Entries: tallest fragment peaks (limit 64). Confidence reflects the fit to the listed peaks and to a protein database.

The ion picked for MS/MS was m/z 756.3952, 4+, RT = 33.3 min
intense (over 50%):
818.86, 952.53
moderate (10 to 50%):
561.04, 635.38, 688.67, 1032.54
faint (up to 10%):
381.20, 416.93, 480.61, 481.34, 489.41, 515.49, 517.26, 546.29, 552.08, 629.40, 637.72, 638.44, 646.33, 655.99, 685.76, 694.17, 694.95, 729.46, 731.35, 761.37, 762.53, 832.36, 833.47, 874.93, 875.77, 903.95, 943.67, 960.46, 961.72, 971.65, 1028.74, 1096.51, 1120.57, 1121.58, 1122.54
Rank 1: (tmt)-SSIEDAQC(cam)PGLPDLIEENHVVNK(tmt) (99%)
Mods: a TMT 6/10/11-plex tag on the N-terminus, carbamidomethylation on C8 and a TMT 6/10/11-plex tag on K23
Calculated monoisotopic mass: 3021.5483 Da
Precursor error: +1.1 ppm
Matched intensity: 79%
Cleavages seen: 7 of 22
Protein match: Disks large-associated protein 5 (DLGAP5, Q15398)
Residues: 689-711
Organism: Homo sapiens
Residues the ladder does not order: S1-I3, P9-L11, P12-K23
Annotation:
818.86 → y12++
952.53 → y15++
635.38 → y15+++
688.67 → y16+++
517.26 → b3
646.33 → b4
761.37 → b5
832.36 → b6
416.93 → b6++
960.46 → b7
1120.57 → b8
561.04 → b8++
489.41 → a3
762.53 → b5 isotope
833.47 → b6 isotope
1121.58 → b8 isotope

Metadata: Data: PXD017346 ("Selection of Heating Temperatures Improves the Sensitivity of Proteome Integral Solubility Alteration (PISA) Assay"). The sample under study is from Homo sapiens. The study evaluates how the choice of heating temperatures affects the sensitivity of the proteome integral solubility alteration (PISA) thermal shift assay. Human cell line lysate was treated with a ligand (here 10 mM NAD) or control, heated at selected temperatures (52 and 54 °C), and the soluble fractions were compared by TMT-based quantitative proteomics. Recorded for this sample: material: cell line lysate. Digestion protease: trypsin. Acquired on Orbitrap Fusion with CID. MS2 resolution: low (0.5 m/z tolerance).